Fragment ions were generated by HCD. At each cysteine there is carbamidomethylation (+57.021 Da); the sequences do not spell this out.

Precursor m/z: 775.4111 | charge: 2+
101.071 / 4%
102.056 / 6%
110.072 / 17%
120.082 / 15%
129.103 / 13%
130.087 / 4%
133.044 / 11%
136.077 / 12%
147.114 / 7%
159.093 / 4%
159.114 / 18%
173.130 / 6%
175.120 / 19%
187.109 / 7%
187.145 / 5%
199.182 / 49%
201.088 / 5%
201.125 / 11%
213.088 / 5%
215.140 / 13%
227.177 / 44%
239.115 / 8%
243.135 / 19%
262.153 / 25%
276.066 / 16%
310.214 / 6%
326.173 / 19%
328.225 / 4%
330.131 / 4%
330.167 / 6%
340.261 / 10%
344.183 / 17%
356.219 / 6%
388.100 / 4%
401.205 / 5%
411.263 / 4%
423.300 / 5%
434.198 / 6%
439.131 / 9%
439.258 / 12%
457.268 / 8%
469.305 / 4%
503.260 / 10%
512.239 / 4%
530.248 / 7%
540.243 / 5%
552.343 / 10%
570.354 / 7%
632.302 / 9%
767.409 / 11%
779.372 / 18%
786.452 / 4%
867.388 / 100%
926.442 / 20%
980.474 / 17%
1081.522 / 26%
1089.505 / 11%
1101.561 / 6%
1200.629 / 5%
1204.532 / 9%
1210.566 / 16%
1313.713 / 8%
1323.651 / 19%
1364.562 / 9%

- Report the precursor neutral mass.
  The neutral mass is 1548.808 Da, from (m/z − 1.00728) × 2.

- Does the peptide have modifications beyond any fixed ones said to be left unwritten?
  No modifications to list.

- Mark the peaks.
  y1 = 175.120; y2 = 262.153; y4 = 540.243; y7 = 867.388; y7++ = 434.198; y8 = 980.474; y9 = 1081.522; y10 = 1210.566; y11 = 1323.651; b2 = 227.177; b3 = 340.261; b4 = 469.305; b5 = 570.354; b5-H2O = 552.343; a2 = 199.182; internal-TL-CO = 187.145; internal-TL = 215.140; internal-LE = 243.135; internal-LET-H2O = 326.173; internal-LET = 344.183; internal-ILE = 356.219; internal-ILET = 457.268; immonium E = 102.056; immonium Y = 136.077

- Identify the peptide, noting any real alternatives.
  LILETLPTEYDSR 99%

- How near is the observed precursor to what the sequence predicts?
  The error is +2.6 ppm relative to the theoretical m/z of 775.4090.

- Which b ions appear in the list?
  b2, b3, b4 and b5.